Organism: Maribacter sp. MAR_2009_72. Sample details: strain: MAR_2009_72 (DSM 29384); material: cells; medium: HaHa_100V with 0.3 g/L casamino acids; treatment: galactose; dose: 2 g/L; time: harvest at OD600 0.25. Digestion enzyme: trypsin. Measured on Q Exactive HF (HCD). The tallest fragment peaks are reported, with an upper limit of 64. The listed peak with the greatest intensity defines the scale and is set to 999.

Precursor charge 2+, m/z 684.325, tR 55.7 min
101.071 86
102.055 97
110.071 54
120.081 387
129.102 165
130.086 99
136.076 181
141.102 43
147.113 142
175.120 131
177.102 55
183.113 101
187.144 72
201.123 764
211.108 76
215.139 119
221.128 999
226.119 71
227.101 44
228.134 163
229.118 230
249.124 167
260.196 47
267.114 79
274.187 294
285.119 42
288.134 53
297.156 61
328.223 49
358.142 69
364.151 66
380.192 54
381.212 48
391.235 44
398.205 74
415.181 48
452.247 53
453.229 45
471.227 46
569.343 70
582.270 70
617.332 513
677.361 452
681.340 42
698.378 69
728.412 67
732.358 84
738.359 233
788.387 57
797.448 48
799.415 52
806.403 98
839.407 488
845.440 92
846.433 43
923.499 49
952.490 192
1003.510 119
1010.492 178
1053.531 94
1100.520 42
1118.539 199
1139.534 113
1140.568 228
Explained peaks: immonium Q (101.071), immonium E (102.055), immonium F (120.081), y1-18 (129.102), y1-17 (130.086), y1 (147.113), a2 (201.123), b2-18 (211.108), b2 (229.118), internal PQA (297.156), y3 (381.212), b4 (415.181), y4 (452.247), y6 (677.361), y7-18 (788.387), y7 (806.403), y9 (1010.492), y10 (1139.534)
Likeliest peptide: DIEGFEPQASFK (secure, 99%)
Modified residues: none | Chemical formula: C62H90N14O21 | Explained intensity: 35% | Backbone bonds with an ion: 8 of 11 | Neutral mass: 1366.635 Da